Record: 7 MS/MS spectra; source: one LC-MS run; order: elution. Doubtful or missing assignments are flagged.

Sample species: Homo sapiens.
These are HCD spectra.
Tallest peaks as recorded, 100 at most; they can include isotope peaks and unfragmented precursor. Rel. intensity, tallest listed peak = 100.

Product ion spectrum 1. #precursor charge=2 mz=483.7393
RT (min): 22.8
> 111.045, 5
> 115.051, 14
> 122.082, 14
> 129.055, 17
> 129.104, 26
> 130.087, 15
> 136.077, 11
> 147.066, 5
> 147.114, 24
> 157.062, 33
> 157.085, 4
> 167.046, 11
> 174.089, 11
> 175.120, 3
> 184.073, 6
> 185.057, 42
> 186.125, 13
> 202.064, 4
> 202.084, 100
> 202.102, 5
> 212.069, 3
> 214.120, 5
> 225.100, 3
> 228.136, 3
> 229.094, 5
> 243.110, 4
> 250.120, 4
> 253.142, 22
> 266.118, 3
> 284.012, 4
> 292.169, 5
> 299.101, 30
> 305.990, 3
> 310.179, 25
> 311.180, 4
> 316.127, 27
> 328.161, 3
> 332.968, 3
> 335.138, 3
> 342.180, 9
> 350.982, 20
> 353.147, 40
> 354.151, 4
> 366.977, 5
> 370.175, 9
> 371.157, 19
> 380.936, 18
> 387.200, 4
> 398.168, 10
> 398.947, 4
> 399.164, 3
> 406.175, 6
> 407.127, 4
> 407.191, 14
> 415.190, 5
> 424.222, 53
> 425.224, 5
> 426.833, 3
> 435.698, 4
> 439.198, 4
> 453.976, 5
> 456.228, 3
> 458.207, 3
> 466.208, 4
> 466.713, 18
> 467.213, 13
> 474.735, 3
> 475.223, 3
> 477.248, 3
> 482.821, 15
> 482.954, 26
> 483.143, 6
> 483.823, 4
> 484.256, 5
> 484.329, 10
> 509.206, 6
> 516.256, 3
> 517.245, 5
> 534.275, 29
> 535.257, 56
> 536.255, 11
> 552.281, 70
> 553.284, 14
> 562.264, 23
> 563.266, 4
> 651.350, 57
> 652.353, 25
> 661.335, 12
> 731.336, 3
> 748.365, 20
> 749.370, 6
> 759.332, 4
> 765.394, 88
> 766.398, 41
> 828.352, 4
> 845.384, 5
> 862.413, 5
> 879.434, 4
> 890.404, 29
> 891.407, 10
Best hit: SNNVQNYK
Assignment confidence: confident, 99%
Mods: none; Intensity explained: 60%; Protein's organism: Homo sapiens; Residues the ladder does not order: none
Assigned peaks:
147.11 → y1
310.18 → y2
424.22 → y3
552.28 → y4
651.35 → y5
765.39 → y6
879.43 → y7
202.08 → b2
316.13 → b3
129.10 → y1-H2O
130.09 → y1-NH3
292.17 → y2-H2O
407.19 → y3-NH3
535.26 → y4-NH3
748.37 → y6-NH3
862.41 → y7-NH3
184.07 → b2-H2O
185.06 → b2-NH3
299.10 → b3-NH3
398.17 → b4-NH3
174.09 → a2
474.74 → parent-H2O++
475.22 → parent-NH3++
186.13 → int NV-CO
214.12 → int NV
228.14 → int VQ
229.09 → int NN
243.11 → int QN
328.16 → int NNV
342.18 → int NVQ
406.18 → int QNY
136.08 → imm. Y
311.18 → y2 isotope
425.22 → y3 isotope
553.28 → y4 isotope
652.35 → y5 isotope
749.37 → y6-NH3 isotope
766.40 → y6 isotope

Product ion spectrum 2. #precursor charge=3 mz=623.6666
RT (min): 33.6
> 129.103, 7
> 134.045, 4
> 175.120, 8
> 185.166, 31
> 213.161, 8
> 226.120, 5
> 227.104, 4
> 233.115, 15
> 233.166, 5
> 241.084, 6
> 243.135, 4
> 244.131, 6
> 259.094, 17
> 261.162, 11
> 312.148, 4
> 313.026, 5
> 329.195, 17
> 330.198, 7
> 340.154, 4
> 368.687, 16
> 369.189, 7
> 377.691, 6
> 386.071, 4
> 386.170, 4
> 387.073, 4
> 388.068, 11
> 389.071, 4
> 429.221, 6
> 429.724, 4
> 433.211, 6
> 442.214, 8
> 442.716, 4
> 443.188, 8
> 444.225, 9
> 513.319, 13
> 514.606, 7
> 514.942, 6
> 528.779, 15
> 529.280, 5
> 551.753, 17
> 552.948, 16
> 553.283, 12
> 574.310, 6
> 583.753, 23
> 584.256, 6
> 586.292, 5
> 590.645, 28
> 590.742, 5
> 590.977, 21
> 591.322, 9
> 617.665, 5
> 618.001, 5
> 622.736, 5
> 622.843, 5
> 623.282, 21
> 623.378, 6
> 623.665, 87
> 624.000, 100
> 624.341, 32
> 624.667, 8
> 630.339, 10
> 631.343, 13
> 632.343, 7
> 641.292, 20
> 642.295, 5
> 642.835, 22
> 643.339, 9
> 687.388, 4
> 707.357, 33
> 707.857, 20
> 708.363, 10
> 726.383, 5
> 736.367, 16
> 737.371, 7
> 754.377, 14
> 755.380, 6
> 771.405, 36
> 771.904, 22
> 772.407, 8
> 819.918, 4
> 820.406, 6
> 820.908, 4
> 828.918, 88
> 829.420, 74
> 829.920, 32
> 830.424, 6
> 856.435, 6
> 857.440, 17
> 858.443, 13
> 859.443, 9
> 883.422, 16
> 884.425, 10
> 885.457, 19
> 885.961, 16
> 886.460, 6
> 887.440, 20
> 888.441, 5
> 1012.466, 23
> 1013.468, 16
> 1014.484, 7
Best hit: VLDKELDREEEPQLR
Assignment confidence: confident, 99%
Mods: none; Intensity explained: 64%; Protein's organism: Homo sapiens; Residues the ladder does not order: R8-E9, P12-L14
Assigned peaks:
175.12 → y1
513.32 → y4
771.41 → y6
528.78 → y8++
586.29 → y9++
642.84 → y10++
707.36 → y11++
514.61 → y12+++
828.92 → y13++
552.95 → y13+++
885.46 → y14++
590.65 → y14+++
213.16 → b2
754.38 → y6-NH3
377.69 → y6-NH3++
883.42 → y7-NH3
442.21 → y7-NH3++
819.92 → y13-H2O++
820.41 → y13-NH3++
185.17 → a2
617.67 → parent-H2O+++
623.67 → parent+++
226.12 → int PQ
227.10 → int EP
241.08 → int EE-H2O
243.14 → int EL
244.13 → int DK
259.09 → int EE
442.72 → y7-NH3++ isotope
514.94 → y12+++ isotope
529.28 → y8++ isotope
553.28 → y13+++ isotope
590.98 → y14+++ isotope
618.00 → parent-H2O+++ isotope
624.00 → parent+++ isotope
624.34 → parent+++ 2nd isotope
643.34 → y10++ isotope
707.86 → y11++ isotope
708.36 → y11++ 2nd isotope
755.38 → y6-NH3 isotope
772.41 → y6 isotope
820.91 → y13-NH3++ isotope
829.42 → y13++ isotope
829.92 → y13++ 2nd isotope
830.42 → y13++ 3rd isotope
884.43 → y7-NH3 isotope
885.96 → y14++ isotope
886.46 → y14++ 2nd isotope

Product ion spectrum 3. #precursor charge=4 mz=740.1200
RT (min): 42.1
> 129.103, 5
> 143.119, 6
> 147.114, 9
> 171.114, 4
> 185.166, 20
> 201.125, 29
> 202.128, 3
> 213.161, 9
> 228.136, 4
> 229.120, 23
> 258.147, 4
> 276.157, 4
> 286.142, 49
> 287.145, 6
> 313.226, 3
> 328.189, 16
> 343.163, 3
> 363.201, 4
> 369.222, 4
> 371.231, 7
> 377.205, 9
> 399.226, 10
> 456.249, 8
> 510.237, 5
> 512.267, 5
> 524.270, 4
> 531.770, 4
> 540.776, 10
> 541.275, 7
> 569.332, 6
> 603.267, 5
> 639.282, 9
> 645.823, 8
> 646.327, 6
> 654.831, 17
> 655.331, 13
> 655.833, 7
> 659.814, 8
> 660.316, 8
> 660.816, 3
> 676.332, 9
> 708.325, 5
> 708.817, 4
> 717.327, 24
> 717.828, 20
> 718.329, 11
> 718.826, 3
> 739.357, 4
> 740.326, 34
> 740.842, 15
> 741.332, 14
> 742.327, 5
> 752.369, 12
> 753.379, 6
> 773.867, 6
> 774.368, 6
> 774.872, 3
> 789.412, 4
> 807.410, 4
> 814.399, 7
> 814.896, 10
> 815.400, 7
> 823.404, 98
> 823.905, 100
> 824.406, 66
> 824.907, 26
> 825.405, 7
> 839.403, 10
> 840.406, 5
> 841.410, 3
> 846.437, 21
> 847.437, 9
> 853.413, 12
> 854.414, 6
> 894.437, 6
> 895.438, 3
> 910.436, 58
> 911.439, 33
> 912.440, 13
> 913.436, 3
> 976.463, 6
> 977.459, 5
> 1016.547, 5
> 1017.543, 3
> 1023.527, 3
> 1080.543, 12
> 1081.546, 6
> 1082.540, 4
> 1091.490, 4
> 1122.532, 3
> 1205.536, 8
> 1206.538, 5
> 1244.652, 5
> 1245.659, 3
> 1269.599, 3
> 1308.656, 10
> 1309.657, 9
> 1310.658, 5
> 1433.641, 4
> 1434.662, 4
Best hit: NPLEIFQ[Deamidated]AELRVIDINDHSPMFTEK
Assignment confidence: doubtful, 35%
Other possibilities: N[Deamidated]PLEIFQAELRVIDINDHSPMFTEK (doubtful, 30%); NPLEIFQAELRVIDINDHSPMFTEK with an M+1 precursor (doubtful, 25%)
Protein's organism: Homo sapiens
Assigned peaks (top candidate):
147.11 → y1
276.16 → y2
377.21 → y3
524.27 → y4
752.37 → y6
839.40 → y7
976.46 → y8
1091.49 → y9
1205.54 → y10
603.27 → y10++
659.81 → y11++
1433.64 → y12
717.33 → y12++
773.87 → y13++
823.40 → y14++
129.10 → y1-H2O
258.15 → y2-H2O
708.33 → y12-H2O++
708.82 → y12-NH3++
814.40 → y14-H2O++
814.90 → y14-NH3++
1308.66 → y22-NH3++
328.19 → int VID
343.16 → int DIN
456.25 → int IDIN
660.32 → y11++ isotope
660.82 → y11++ 2nd isotope
717.83 → y12++ isotope
718.33 → y12++ 2nd isotope
718.83 → y12++ 3rd isotope
753.38 → y6 isotope
774.37 → y13++ isotope
774.87 → y13++ 2nd isotope
815.40 → y14-NH3++ isotope
823.91 → y14++ isotope
824.41 → y14++ 2nd isotope
824.91 → y14++ 3rd isotope
840.41 → y7 isotope
841.41 → y7 2nd isotope
977.46 → y8 isotope
1206.54 → y10 isotope

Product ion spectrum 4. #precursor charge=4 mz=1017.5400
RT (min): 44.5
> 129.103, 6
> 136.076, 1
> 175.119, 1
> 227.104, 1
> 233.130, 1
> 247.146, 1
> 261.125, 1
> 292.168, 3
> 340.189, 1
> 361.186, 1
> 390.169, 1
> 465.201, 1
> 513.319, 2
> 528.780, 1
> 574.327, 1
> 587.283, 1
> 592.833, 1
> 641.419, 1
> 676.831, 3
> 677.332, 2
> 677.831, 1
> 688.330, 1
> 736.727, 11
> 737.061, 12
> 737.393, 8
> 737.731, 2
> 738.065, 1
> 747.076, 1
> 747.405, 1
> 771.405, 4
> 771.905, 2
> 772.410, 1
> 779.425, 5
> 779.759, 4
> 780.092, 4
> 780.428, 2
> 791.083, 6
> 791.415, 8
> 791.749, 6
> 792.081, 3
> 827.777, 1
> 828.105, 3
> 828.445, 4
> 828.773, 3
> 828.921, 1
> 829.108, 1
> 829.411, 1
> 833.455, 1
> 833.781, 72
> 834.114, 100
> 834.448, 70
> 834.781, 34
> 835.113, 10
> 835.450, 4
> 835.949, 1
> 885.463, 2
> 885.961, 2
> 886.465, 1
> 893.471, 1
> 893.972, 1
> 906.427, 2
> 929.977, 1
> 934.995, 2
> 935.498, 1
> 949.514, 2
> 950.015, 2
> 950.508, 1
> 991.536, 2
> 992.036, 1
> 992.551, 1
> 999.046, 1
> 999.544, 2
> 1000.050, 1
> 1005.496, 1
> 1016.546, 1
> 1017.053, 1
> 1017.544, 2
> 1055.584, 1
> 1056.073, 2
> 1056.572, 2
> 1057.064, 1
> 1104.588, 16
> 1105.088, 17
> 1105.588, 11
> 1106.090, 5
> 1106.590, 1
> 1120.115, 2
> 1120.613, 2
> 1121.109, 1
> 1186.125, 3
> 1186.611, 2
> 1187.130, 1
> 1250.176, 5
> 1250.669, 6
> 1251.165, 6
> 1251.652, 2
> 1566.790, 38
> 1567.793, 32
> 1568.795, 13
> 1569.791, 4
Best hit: [Acetyl]-FRVLIHEFRDGRKYPELVLDKELDREEEPQLR
Assignment confidence: fairly confident, 90%
Mods: acetylation on the N-terminus; Intensity explained: 69%; Protein's organism: Homo sapiens; Residues the ladder does not order: F1-R12, P15-E16, D20-D24, R25-E26, P29-L31
Assigned peaks:
175.12 → y1
513.32 → y4
771.41 → y6
528.78 → y8++
828.92 → y13++
885.46 → y14++
935.00 → y15++
991.54 → y16++
1104.59 → y18++
736.73 → y18+++
1186.13 → y19++
791.08 → y19+++
1250.18 → y20++
833.78 → y20+++
1017.54 → parent++++
227.10 → int PE
233.13 → int YP-CO
261.13 → int YP
292.17 → int KY
340.19 → int PEL
390.17 → int YPE
136.08 → imm. Y
737.06 → y18+++ isotope
737.39 → y18+++ 2nd isotope
737.73 → y18+++ 3rd isotope
772.41 → y6 isotope
791.42 → y19+++ isotope
791.75 → y19+++ 2nd isotope
792.08 → y19+++ 3rd isotope
834.11 → y20+++ isotope
834.45 → y20+++ 2nd isotope
834.78 → y20+++ 3rd isotope
885.96 → y14++ isotope
886.47 → y14++ 2nd isotope
935.50 → y15++ isotope
992.04 → y16++ isotope
1105.09 → y18++ isotope
1105.59 → y18++ 2nd isotope
1106.09 → y18++ 3rd isotope
1250.67 → y20++ isotope
1251.17 → y20++ 2nd isotope

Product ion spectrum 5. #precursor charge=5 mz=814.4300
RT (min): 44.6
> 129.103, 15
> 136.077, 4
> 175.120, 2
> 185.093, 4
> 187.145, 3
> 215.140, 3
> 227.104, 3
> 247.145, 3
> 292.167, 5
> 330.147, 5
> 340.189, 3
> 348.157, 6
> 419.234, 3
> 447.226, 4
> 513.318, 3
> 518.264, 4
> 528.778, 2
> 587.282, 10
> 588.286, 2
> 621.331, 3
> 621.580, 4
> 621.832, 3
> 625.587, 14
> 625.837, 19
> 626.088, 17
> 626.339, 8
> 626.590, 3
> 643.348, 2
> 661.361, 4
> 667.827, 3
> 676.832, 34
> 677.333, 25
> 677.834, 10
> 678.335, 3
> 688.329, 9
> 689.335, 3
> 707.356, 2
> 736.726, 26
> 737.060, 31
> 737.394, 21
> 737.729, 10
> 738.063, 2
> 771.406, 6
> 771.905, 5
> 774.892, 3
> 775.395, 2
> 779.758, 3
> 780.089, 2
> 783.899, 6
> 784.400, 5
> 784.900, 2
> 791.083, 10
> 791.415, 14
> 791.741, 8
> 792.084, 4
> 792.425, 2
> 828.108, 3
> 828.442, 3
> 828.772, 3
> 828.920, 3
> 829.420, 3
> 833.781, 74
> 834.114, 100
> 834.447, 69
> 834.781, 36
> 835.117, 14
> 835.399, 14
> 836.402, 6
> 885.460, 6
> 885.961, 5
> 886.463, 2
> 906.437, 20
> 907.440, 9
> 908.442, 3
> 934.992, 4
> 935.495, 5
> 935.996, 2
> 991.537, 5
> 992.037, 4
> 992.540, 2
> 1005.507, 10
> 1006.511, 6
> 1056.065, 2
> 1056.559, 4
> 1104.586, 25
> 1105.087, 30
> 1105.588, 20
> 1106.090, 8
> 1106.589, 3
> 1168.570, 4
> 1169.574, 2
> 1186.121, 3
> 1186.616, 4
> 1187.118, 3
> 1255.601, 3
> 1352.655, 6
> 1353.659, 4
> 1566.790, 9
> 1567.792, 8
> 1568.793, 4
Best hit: [Carbamyl]-FRVLIHEFRDGRKYPELVLDKELDREEEPQLR
Assignment confidence: fairly confident, 90%
Mods: carbamylation on the N-terminus; Intensity explained: 58%; Protein's organism: Homo sapiens; Residues the ladder does not order: F1-R12, D20-K21, E22-D24, R25-E26, P29-L31
Assigned peaks:
175.12 → y1
513.32 → y4
771.41 → y6
1056.56 → y8
528.78 → y8++
707.36 → y11++
828.92 → y13++
885.46 → y14++
934.99 → y15++
991.54 → y16++
661.36 → y16+++
1056.07 → y17++
1104.59 → y18++
736.73 → y18+++
1186.12 → y19++
791.08 → y19+++
833.78 → y20+++
340.19 → int PEL
518.26 → int KYPE
136.08 → imm. Y
737.06 → y18+++ isotope
737.39 → y18+++ 2nd isotope
737.73 → y18+++ 3rd isotope
791.42 → y19+++ isotope
829.42 → y13++ isotope
834.11 → y20+++ isotope
834.45 → y20+++ 2nd isotope
834.78 → y20+++ 3rd isotope
885.96 → y14++ isotope
886.46 → y14++ 2nd isotope
935.50 → y15++ isotope
936.00 → y15++ 2nd isotope
992.04 → y16++ isotope
992.54 → y16++ 2nd isotope
1105.09 → y18++ isotope
1105.59 → y18++ 2nd isotope
1106.09 → y18++ 3rd isotope
1186.62 → y19++ isotope
1187.12 → y19++ 2nd isotope

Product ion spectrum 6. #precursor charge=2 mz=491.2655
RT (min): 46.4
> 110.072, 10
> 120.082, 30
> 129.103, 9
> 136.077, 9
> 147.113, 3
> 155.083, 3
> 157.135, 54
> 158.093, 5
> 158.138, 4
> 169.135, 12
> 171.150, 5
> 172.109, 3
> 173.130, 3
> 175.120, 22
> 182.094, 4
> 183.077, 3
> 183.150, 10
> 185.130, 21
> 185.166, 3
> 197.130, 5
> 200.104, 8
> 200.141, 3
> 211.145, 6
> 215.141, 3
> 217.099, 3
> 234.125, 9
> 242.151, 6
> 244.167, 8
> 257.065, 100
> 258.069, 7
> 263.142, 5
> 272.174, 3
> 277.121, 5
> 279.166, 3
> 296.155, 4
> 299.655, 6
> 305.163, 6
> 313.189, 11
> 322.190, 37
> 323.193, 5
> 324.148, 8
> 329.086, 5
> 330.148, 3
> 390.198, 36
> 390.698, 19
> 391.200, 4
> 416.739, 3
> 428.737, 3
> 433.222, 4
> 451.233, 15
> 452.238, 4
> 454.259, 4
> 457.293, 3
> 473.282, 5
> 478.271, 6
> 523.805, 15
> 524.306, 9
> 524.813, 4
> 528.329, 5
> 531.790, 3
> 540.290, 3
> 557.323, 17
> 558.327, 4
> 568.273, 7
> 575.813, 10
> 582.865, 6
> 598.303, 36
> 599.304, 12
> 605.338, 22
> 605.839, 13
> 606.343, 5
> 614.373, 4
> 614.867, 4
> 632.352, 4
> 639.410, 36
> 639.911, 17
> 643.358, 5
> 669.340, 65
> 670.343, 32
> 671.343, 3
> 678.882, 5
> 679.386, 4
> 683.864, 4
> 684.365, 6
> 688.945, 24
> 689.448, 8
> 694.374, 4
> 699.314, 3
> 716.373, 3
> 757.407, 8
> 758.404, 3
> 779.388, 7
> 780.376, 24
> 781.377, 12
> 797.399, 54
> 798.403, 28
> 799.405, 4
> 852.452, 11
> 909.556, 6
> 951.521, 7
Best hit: ALQAFEFR
Assignment confidence: confident, 99%
Mods: none; Intensity explained: 51%; Residues the ladder does not order: A1-L2
Assigned peaks:
175.12 → y1
322.19 → y2
451.23 → y3
598.30 → y4
299.66 → y4++
669.34 → y5
797.40 → y6
185.13 → b2
313.19 → b3
158.09 → y1-NH3
305.16 → y2-NH3
433.22 → y3-H2O
779.39 → y6-H2O
780.38 → y6-NH3
390.20 → y6-H2O++
157.14 → a2
172.11 → int QA-CO
200.10 → int QA
242.15 → int LQ
277.12 → int FE
120.08 → imm. F
158.14 → a2 isotope
323.19 → y2 isotope
390.70 → y6-H2O++ isotope
391.20 → y6-H2O++ 2nd isotope
452.24 → y3 isotope
599.30 → y4 isotope
670.34 → y5 isotope
671.34 → y5 2nd isotope
781.38 → y6-NH3 isotope
798.40 → y6 isotope
799.41 → y6 2nd isotope

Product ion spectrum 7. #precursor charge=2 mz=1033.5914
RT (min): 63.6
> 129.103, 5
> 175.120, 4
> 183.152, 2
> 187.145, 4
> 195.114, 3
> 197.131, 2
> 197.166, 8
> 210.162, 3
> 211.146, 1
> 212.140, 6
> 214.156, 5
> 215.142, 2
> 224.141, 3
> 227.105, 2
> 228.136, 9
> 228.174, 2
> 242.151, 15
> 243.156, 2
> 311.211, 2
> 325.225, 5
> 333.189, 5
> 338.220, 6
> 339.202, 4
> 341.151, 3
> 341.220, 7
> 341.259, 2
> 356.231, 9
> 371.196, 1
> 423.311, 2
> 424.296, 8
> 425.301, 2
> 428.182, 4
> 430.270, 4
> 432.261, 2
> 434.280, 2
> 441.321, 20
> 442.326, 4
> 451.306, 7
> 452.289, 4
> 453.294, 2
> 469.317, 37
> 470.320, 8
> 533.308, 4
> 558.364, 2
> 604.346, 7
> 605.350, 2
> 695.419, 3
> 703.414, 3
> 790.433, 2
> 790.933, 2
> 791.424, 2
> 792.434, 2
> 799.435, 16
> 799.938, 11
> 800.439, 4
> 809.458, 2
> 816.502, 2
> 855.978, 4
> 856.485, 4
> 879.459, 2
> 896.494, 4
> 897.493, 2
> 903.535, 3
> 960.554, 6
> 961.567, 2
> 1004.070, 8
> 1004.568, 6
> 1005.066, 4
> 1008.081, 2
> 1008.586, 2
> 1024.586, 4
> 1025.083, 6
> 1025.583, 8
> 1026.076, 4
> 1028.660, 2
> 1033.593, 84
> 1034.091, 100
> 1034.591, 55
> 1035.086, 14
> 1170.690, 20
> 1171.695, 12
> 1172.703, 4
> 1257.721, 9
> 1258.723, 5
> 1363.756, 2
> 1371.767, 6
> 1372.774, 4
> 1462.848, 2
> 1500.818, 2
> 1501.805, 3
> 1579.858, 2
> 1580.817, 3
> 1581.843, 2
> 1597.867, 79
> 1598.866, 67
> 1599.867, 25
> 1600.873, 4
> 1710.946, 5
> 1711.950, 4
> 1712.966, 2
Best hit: KVQIPENSPLGSLVATVSAR
Assignment confidence: confident, 99%
Mods: none; Intensity explained: 89%; Protein's organism: Homo sapiens; Residues the ladder does not order: K1-V2, P9-L10, S18-A19
Assigned peaks:
175.12 → y1
333.19 → y3
432.26 → y4
533.31 → y5
604.35 → y6
703.41 → y7
816.50 → y8
903.54 → y9
960.55 → y10
1170.69 → y12
1257.72 → y13
1371.77 → y14
1500.82 → y15
1597.87 → y16
799.44 → y16++
1710.95 → y17
855.98 → y17++
228.17 → b2
356.23 → b3
469.32 → b4
695.42 → b6
809.46 → b7
896.49 → b8
1363.76 → b13
1462.85 → b14
1579.86 → y16-H2O
1580.82 → y16-NH3
790.43 → y16-H2O++
790.93 → y16-NH3++
210.16 → b2-H2O
211.15 → b2-NH3
338.22 → b3-H2O
339.20 → b3-NH3
451.31 → b4-H2O
452.29 → b4-NH3
879.46 → b8-NH3
441.32 → a4
1024.59 → parent-H2O++
1033.59 → parent++
214.16 → int QI-CO
227.11 → int PE
228.14 → int VQ
242.15 → int QI
341.15 → int PEN
341.22 → int VQI
428.18 → int PENS
243.16 → int QI isotope
442.33 → a4 isotope
453.29 → b4-NH3 isotope
470.32 → b4 isotope
605.35 → y6 isotope
799.94 → y16++ isotope
800.44 → y16++ 2nd isotope
856.49 → y17++ isotope
897.49 → b8 isotope
1025.08 → parent-H2O++ isotope
1025.58 → parent-H2O++ 2nd isotope
1026.08 → parent-H2O++ 3rd isotope
1034.09 → parent++ isotope
1034.59 → parent++ 2nd isotope
1035.09 → parent++ 3rd isotope
1171.70 → y12 isotope
1172.70 → y12 2nd isotope
1258.72 → y13 isotope
1372.77 → y14 isotope
1598.87 → y16 isotope
1599.87 → y16 2nd isotope
1600.87 → y16 3rd isotope
1711.95 → y17 isotope
1712.97 → y17 2nd isotope